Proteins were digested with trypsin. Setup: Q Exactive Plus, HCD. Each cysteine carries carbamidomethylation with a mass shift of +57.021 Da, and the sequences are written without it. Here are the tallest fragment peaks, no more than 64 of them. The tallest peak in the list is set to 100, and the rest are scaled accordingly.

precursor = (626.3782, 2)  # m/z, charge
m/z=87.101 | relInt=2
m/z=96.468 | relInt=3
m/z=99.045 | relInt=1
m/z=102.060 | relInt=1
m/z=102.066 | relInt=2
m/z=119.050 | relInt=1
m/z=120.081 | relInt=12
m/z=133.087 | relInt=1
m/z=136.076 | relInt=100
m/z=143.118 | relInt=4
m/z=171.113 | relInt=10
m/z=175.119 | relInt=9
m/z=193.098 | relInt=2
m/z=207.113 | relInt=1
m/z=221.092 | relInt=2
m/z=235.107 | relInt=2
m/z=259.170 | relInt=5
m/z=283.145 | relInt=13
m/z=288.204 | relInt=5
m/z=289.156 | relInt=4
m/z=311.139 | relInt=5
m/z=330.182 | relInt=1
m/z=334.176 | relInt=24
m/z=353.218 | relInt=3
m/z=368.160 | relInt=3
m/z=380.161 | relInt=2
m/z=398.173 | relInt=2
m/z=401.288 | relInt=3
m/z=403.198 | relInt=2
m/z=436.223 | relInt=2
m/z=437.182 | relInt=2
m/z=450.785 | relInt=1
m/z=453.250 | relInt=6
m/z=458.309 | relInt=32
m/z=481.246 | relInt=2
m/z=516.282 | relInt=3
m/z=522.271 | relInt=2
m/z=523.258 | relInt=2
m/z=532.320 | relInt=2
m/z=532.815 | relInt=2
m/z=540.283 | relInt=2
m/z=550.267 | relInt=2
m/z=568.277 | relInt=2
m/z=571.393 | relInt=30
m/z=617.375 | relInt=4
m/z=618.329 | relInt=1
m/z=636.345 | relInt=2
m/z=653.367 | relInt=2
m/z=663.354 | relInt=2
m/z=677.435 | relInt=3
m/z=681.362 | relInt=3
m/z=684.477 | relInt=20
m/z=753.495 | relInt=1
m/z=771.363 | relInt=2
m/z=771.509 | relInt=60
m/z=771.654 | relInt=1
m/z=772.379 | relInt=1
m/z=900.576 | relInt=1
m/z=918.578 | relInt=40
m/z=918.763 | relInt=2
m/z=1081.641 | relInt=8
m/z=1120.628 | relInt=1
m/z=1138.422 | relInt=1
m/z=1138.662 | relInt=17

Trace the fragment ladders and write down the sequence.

The precursor m/z of 626.3782 at charge 2+ translates to a neutral mass of 1250.742 Da.

y ions in order from the C-terminus, measured from water plus a proton (19.018):
y1 175.119: +156.101 = R
y2 288.204: +113.085 = L/I
y3 401.288: +113.084 = L/I
y4 458.309: +57.021 = G
y5 571.393: +113.084 = L/I
y6 684.477: +113.084 = L/I
y7 771.509: +87.032 = S
y8 918.578: +147.069 = F
y9 1081.641: +163.063 = Y
y10 1138.662: +57.021 = G
From the last y ion up to MH+: 113.09 = L/I

b-ion ladder, read starting at the N-terminus, from a single proton (1.007):
b2 171.113: +170.106 = a gap (could be A + V, or G + L/I, in either order)
b3 334.176: +163.063 = Y
b4 481.246: +147.070 = F
b5 568.277: +87.031 = S
b6 681.362: +113.085 = L/I

This spectrum was matched to LGYFSLIGLLR, which has a computed mass of 1250.739 Da. These steps cannot tell L from I.

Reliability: very strong
Peaks accounted for: 120.081 -> F immonium; 136.076 -> Y immonium; 143.118 -> a2; 171.113 -> b2; 175.119 -> y1; 193.098 -> internal-GY-CO; 207.113 -> internal-FS-CO; 221.092 -> internal-GY; 235.107 -> internal-FS; 283.145 -> internal-YF-CO; 288.204 -> y2; 311.139 -> internal-YF; 334.176 -> b3; 368.160 -> internal-GYF; 380.161 -> internal-YFS-H2O; 398.173 -> internal-YFS; 401.288 -> y3; 450.785 -> y8-H2O(2+); 453.250 -> a4; 458.309 -> y4; 481.246 -> b4; 532.320 -> y9-H2O(2+); 532.815 -> y9-NH3(2+); 540.283 -> a5; 550.267 -> b5-H2O; 568.277 -> b5; 571.393 -> y5; 617.375 -> p-H2O(2+); 653.367 -> a6; 663.354 -> b6-H2O; 681.362 -> b6; 684.477 -> y6; 753.495 -> y7-H2O; 771.509 -> y7; 900.576 -> y8-H2O; 918.578 -> y8; 1081.641 -> y9; 1138.662 -> y10